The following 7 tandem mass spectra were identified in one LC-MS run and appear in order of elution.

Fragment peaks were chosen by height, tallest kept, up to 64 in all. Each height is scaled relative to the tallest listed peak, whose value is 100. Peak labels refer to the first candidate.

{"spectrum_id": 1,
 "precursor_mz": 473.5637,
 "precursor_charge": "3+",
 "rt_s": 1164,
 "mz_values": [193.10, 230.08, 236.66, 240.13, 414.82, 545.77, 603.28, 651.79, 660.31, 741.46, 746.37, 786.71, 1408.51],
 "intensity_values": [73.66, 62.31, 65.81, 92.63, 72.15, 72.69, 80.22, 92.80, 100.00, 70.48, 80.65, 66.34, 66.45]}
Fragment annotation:
- y6, 746.37
- y9(2+) +SEK, 545.77
- y10(2+) +D, 603.28
- y11(2+) +N, 660.31
- y11-NH3(2+), 651.79
- internal-ND, 230.08
Plausible peptides: {"VNDSEKENNELK": 0.90}
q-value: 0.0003 | Protein's organism: Entamoeba histolytica

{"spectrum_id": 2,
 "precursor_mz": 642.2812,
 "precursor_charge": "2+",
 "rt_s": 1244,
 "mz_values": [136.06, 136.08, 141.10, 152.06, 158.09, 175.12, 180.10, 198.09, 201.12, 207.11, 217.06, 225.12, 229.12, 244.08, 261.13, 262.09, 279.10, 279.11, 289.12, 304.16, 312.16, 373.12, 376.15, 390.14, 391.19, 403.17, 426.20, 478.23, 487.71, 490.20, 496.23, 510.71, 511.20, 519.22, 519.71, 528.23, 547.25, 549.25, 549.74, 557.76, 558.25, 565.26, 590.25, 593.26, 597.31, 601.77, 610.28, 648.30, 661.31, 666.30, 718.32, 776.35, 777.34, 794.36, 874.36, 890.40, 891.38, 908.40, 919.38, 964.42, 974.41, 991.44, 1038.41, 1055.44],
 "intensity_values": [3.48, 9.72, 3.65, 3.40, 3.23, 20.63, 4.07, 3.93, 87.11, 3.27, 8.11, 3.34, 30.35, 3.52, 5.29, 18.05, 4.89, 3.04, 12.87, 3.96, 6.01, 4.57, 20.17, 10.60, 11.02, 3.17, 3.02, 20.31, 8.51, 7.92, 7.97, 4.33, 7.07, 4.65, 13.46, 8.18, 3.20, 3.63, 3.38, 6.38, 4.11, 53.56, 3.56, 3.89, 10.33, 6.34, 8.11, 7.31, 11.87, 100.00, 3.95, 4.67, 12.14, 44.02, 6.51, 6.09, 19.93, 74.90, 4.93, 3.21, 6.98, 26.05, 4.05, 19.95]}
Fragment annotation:
- y1 +R, 175.12
- y2 +E, 304.16
- y3 +S, 391.19
- y4 +S, 478.23
- y5 +S, 565.26
- y6 +T, 666.30
- y7 +Q, 794.36
- y8 +N, 908.40
- y9 +M(ox), 1055.44
- y9(2+), 528.23
- b2 +DI, 229.12
- b3 +M(ox), 376.15
- b4 +N, 490.20
- y1-NH3, 158.09
- y5-H2O, 547.25
- y6-H2O, 648.30
- y7-H2O, 776.35
- y7-NH3, 777.34
- y8-H2O, 890.40
- y8-NH3, 891.38
- y9-CH4SO, 991.44
- y9-NH3, 1038.41
- y9-CH4SO(2+), 496.23
- y9-H2O(2+), 519.22
- y9-NH3(2+), 519.71
- b3-CH4SO, 312.16
- b4-CH4SO, 426.20
- a2, 201.12
- precursor-CH4SO(2+), 610.28
- internal-IM(ox), 261.13
- internal-M(ox)N, 262.09
- internal-M(ox)NQ, 390.14
Plausible peptides: {"DIM(ox)NQTSSSER": 0.99}
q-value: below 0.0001 | Protein's organism: Entamoeba histolytica

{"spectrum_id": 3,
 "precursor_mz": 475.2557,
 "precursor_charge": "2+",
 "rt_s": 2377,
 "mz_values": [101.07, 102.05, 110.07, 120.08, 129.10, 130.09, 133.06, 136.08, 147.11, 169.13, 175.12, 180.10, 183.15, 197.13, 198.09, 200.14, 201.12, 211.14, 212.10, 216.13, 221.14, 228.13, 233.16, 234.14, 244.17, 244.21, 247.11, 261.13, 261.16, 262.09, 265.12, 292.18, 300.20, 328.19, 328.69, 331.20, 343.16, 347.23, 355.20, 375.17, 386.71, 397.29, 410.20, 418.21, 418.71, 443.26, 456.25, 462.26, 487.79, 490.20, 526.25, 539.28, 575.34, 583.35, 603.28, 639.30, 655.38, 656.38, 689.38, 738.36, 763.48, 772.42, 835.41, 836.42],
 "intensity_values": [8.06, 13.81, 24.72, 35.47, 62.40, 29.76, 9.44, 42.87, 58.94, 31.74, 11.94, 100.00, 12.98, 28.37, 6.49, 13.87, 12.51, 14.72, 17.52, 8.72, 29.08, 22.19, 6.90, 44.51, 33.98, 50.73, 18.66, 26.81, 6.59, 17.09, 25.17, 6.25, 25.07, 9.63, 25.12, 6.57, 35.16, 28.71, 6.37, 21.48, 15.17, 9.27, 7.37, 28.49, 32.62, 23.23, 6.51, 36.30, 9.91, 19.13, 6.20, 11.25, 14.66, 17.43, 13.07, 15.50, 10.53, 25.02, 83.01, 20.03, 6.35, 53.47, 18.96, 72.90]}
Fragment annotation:
- y1 +K, 147.11
- y2 +S, 234.14
- y3 +I, 347.23
- y4 +D, 462.26
- y5 +I, 575.34
- y6 +N, 689.38
- y7 +M(ox), 836.42
- y7(2+), 418.71
- b2 +IM(ox), 261.13
- b3 +N, 375.17
- b5 +ID, 603.28
- y1-H2O, 129.10
- y1-NH3, 130.09
- y2-H2O, 216.13
- y7-CH4SO, 772.42
- y7-CH4SO(2+), 386.71
- y7-NH3(2+), 410.20
- b2-CH4SO, 197.13
- b5-CH4SO, 539.28
- precursor-CH4SO(2+), 443.26
- internal-NID, 343.16
- internal-NIDI, 456.25
- internal-M(ox)NID, 490.20
Plausible peptides: {"IM(ox)NIDISK": 0.99}
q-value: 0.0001 | Protein's organism: Entamoeba histolytica

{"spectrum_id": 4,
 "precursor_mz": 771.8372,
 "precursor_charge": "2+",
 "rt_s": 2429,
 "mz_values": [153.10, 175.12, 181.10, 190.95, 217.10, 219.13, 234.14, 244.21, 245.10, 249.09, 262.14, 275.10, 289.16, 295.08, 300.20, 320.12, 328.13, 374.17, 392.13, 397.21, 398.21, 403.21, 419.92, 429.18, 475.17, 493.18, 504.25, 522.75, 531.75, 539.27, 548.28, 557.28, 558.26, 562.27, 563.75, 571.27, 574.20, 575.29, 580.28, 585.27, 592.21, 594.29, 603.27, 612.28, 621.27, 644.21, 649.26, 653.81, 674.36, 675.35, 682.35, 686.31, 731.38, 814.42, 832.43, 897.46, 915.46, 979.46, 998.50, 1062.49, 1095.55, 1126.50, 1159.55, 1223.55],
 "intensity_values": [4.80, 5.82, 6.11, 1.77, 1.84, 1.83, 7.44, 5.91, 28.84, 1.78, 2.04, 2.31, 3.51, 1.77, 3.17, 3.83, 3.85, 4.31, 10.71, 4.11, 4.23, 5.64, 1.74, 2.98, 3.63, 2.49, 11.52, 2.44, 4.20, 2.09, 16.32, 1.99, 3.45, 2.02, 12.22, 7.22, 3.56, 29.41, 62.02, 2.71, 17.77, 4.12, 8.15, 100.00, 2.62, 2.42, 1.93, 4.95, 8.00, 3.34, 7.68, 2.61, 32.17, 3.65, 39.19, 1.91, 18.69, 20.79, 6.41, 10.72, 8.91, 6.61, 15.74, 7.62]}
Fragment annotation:
- y1 +R, 175.12
- y2 +N, 289.16
- y3 +N, 403.21
- y4 +T, 504.25
- y5 +A, 575.29
- y6 +V, 674.36
- y7 +G, 731.38
- y8 +T, 832.43
- y9 +M(ox), 979.46
- y10 +M(ox), 1126.50
- y10(2+), 563.75
- y11 +P, 1223.55
- y11(2+), 612.28
- b3 +DGF, 320.12
- y5-H2O, 557.28
- y5-NH3, 558.26
- y8-H2O, 814.42
- y9-CH4SO, 915.46
- y10-CH4SO, 1062.49
- y10-CH4SO(2+), 531.75
- y11-CH4SO, 1159.55
- y11-CH4SO(2+), 580.28
- y11-H2O(2+), 603.27
- internal-PM(ox)-CO, 217.10
- internal-PM(ox), 245.10
- internal-M(ox)T, 249.09
- internal-M(ox)M(ox), 295.08
- internal-PM(ox)M(ox), 392.13
- internal-PM(ox)M(ox)T, 493.18
- internal-PM(ox)M(ox)TGV, 649.26
Plausible peptides: {"DGFPM(ox)M(ox)TGVATNNR": 0.99}
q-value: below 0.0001

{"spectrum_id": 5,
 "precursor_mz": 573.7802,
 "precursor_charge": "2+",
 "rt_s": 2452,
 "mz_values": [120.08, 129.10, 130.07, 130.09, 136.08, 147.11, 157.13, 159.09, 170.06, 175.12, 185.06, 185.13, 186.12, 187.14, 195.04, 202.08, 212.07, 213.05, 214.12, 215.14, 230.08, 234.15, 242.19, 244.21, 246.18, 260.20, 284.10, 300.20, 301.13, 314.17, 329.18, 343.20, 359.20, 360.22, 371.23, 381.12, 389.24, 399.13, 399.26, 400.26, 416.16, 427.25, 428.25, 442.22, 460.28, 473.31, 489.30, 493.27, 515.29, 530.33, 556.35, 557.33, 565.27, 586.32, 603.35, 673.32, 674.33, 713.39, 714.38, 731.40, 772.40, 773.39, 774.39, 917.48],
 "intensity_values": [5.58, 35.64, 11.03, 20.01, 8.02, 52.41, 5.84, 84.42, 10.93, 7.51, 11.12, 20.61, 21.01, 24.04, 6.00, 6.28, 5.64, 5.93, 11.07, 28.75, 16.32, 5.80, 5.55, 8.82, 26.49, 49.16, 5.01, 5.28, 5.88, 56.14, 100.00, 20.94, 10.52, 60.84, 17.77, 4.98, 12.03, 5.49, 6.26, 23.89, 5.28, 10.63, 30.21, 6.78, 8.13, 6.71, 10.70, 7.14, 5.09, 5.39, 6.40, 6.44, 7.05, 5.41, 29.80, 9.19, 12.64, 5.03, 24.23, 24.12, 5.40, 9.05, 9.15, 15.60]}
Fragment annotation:
- y1 +K, 147.11
- y2 +L, 260.20
- y4 +TQ, 489.30
- y5 +N, 603.35
- y6 +Q, 731.40
- y7 +W, 917.48
- b2 +DN, 230.08
- b3 +W, 416.16
- y1-H2O, 129.10
- y1-NH3, 130.09
- y2-H2O, 242.19
- y3-NH3, 371.23
- y5-NH3, 586.32
- y6-H2O, 713.39
- y6-NH3, 714.38
- b2-H2O, 212.07
- b2-NH3, 213.05
- b3-NH3, 399.13
- a2, 202.08
- precursor-NH3(2+), 565.27
- internal-TQL, 343.20
- imm(W), 159.09
Plausible peptides: {"DNWQNTQLK": 0.99}
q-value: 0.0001

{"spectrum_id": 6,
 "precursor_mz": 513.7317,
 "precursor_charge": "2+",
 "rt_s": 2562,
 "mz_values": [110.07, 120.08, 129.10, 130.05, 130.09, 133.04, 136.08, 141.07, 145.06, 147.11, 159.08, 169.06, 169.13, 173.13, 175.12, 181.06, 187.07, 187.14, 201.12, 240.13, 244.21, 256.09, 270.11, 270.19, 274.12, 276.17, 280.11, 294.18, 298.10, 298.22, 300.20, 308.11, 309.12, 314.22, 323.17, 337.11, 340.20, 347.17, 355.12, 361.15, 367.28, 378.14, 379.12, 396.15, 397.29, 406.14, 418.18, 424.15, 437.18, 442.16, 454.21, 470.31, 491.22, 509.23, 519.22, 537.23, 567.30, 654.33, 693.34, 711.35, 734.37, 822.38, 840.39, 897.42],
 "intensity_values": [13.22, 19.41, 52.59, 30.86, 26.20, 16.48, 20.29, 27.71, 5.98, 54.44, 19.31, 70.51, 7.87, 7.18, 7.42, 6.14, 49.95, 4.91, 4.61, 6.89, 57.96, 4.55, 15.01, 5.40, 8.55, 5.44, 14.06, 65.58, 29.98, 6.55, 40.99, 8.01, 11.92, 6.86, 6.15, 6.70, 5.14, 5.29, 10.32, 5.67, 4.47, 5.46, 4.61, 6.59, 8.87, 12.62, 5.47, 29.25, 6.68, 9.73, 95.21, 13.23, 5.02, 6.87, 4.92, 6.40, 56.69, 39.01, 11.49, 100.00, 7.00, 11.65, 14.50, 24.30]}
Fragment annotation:
- y1 +K, 147.11
- y2 +F, 294.18
- y3 +C(cam), 454.21
- y4 +L, 567.30
- y5 +S, 654.33
- y6 +G, 711.35
- y7 +E, 840.39
- y8 +G, 897.42
- b2 +EG, 187.07
- y1-H2O, 129.10
- y1-NH3, 130.09
- y2-H2O, 276.17
- y3-NH3, 437.18
- y6-H2O, 693.34
- y6-H2O(2+), 347.17
- y7-H2O, 822.38
- b2-H2O, 169.06
- b3-H2O, 298.10
- b4-H2O, 355.12
- b5-H2O, 442.16
- a2, 159.08
- internal-GS, 145.06
- internal-SL-CO, 173.13
- internal-SL, 201.12
- internal-LC(cam), 274.12
- internal-C(cam)F-CO, 280.11
- internal-C(cam)F, 308.11
- internal-SLC(cam), 361.15
- internal-GSLC(cam), 418.18
- imm(F), 120.08
- imm(C(cam)), 133.04
Plausible peptides: {"EGEGSLC(cam)FK": 0.99}
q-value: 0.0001 | Protein's organism: Entamoeba histolytica

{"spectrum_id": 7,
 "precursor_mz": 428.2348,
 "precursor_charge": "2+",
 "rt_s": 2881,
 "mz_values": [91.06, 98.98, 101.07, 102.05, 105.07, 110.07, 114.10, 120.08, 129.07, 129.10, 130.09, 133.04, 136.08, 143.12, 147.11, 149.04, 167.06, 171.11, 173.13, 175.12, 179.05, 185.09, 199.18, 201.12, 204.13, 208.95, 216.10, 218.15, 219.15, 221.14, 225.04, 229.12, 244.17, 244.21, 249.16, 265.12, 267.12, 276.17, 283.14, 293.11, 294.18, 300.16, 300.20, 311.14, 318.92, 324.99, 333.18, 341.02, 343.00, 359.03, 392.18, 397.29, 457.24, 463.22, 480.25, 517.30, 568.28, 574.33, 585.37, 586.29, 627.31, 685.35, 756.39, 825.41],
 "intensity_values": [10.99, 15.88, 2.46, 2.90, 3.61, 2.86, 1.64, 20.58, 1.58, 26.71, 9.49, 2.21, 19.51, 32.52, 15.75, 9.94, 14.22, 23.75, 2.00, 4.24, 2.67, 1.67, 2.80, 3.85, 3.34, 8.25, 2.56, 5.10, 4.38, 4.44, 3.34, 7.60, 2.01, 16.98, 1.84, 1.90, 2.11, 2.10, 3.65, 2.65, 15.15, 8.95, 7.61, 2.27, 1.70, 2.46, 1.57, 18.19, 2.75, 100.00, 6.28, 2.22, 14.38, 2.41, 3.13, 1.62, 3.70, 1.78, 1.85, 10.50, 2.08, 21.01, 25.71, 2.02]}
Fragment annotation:
- y1 +K, 147.11
- y2 +F, 294.18
- y3 +Y, 457.24
- y4 +E, 586.29
- y5 +V, 685.35
- y6 +A, 756.39
- b2 +VA, 171.11
- y1-H2O, 129.10
- y1-NH3, 130.09
- y2-H2O, 276.17
- y4-H2O, 568.28
- a2, 143.12
- internal-AVE, 300.16
- internal-VEY, 392.18
- internal-AVEY, 463.22
- imm(E), 102.05
- imm(F), 120.08
- imm(Y), 136.08
Plausible peptides: {"VAVEYFK": 0.99}
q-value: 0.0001 | Protein's organism: Entamoeba histolytica

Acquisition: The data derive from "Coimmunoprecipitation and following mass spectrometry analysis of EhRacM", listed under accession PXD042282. Species sampled: Entamoeba histolytica HM-1:IMSS. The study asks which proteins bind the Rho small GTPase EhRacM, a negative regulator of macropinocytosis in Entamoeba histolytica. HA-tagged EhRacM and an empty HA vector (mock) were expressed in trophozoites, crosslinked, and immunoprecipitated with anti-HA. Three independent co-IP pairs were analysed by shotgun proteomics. Conditions of this sample: strain: HM-1:IMSS; material: trophozoites; genotype: HA-EhRacM overexpression; treatment: DSP crosslinking; medium: BIS medium; extract: anti-HA co-immunoprecipitation eluate. Digestion protease: trypsin. Acquired on Orbitrap Fusion Lumos.